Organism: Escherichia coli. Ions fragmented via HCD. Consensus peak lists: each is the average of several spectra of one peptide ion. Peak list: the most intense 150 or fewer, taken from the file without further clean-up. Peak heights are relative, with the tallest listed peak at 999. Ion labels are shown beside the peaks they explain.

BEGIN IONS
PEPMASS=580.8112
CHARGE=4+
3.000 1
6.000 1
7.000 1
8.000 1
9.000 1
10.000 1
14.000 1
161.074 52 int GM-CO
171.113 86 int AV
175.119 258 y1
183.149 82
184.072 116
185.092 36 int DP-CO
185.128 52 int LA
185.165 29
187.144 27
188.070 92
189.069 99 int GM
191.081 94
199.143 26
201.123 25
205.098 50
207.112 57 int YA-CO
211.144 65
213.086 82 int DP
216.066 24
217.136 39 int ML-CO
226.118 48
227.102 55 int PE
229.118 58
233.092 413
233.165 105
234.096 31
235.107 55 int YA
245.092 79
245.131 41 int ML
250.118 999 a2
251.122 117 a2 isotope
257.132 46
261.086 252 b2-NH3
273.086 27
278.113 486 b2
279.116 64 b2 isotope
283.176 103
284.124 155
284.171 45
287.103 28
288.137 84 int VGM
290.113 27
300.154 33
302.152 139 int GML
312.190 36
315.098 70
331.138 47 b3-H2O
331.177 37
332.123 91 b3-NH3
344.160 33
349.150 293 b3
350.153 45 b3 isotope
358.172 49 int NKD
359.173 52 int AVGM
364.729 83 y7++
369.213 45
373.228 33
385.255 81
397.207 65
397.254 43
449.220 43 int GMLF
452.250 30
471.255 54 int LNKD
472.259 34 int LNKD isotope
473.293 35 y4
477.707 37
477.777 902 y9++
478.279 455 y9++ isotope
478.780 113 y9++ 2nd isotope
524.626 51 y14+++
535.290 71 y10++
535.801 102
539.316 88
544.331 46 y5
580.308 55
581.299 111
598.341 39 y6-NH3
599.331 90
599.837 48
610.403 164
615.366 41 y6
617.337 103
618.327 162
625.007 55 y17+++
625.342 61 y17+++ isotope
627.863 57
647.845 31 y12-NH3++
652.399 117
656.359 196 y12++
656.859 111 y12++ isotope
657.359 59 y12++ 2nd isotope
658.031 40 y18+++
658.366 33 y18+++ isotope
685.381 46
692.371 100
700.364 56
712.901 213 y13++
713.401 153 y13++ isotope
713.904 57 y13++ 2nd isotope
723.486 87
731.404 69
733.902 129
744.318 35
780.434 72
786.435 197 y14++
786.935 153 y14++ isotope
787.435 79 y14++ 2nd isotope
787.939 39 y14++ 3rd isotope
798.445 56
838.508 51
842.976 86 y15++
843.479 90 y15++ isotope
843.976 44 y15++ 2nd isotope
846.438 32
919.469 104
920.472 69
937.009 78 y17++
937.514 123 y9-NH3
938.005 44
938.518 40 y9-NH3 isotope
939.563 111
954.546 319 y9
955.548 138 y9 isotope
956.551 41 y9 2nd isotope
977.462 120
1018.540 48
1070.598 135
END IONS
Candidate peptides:
1) NYAVGMLFLNKDPELAAAARR: secure, 99%
Modified residues: none
Elemental formula: C103H166N30O29S
Share of listed intensity explained: 63%
Taxon: Escherichia coli